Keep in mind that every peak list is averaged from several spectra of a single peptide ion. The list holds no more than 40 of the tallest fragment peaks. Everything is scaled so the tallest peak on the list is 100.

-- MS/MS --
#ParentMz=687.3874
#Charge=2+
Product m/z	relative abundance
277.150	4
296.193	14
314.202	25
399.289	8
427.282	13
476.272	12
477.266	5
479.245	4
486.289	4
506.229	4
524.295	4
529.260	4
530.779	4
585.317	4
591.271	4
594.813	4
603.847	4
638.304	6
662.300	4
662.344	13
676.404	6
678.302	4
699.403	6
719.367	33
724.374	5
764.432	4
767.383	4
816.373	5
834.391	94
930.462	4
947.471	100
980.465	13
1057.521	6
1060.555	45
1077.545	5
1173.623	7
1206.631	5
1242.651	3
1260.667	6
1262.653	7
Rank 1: ISLLIDGWSLEK
How sure: secure
PTMs: none; Elemental formula: C64H104N14O19; Calculated mass: 1372.7602 Da; Share of listed intensity explained: 76%; Cleavages seen: 8 of 11
Explained peaks: b(3)-H2O (296.193), b(3) (314.202), a(4) (399.289), b(4) (427.282), y(4) (476.272), y(9)^2 (530.779), y(5) (662.344), y(6) (719.367), y(7)-H2O (816.373), y(7) (834.391), y(8)-NH3 (930.462), y(8) (947.471), y(9) (1060.555), y(10) (1173.623), y(11)-H2O (1242.651), y(11) (1260.667)

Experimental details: Sample from Zea mays. Fragmentation method: CID.